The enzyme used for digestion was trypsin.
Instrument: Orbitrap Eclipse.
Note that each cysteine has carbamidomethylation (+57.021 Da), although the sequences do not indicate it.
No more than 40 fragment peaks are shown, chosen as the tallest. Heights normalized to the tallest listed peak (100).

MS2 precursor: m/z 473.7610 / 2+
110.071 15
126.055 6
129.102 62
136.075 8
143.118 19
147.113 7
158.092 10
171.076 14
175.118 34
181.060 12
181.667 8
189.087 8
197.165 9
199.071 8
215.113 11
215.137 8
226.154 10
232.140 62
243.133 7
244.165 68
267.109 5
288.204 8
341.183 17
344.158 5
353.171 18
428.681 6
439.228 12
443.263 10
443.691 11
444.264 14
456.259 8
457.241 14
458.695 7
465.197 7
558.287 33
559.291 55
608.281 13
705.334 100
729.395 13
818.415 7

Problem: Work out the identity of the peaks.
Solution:
ion	m/z
y6	705.334
y1	175.118
y6 2+	353.171
y5	608.281
y1-NH3	158.092
y7	818.415

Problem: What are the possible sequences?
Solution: KIPSSQMR
Confidence: 0.85
Could also be: KIPASQM[+15.9949]R (0.10)
Different peptides fit this precursor.

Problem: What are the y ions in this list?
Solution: y1, y5, y6 and y7.